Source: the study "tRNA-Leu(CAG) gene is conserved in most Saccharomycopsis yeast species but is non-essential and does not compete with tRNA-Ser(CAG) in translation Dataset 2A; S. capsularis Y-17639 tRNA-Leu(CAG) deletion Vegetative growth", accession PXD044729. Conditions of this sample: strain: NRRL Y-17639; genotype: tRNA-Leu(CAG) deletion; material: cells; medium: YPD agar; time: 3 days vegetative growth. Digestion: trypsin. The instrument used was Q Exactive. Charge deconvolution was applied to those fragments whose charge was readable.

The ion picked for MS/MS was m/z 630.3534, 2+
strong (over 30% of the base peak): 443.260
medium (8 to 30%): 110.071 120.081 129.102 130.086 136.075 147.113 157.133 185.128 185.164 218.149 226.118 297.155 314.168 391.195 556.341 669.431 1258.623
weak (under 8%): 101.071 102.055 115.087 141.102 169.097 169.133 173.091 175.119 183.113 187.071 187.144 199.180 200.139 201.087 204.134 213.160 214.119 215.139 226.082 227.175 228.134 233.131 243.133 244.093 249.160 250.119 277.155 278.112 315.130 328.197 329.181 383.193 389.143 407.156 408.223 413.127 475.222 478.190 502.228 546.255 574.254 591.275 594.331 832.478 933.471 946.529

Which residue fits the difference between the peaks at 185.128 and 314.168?
The spacing comes out at 129.040. That corresponds to glutamate (E), residue mass 129.043.

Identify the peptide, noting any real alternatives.
1. IAENYLIPQAK (prob. 99%)

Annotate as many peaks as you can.
443.260 y4
157.133 a2
136.075 imm Y
185.128 b2
226.118 internal PQ
129.102 y1-H2O
556.341 y5
147.113 y1
297.155 internal PQA
391.195 internal NYL
669.431 y6
130.086 y1-NH3
218.149 y2
314.168 b3
244.093 internal EN
102.055 imm E
389.143 internal ENY-H2O
832.478 y7
226.082 internal EN-H2O
329.181 y3-NH3
250.119 internal NY-CO
315.130 internal AEN
101.071 imm Q
591.275 b5
201.087 internal AE
227.175 internal LI
278.112 internal NY
277.155 internal YL
407.156 internal ENY
173.091 internal AE-CO
946.529 y8
478.190 internal AENY
328.197 y3-H2O
574.254 b5-NH3
199.180 internal LI-CO
249.160 internal YL-CO
200.139 y2-H2O

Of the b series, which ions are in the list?
b2, b3 and b5.

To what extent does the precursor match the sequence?
Taking 630.3533 as the calculated m/z, the error equals +0.1 ppm.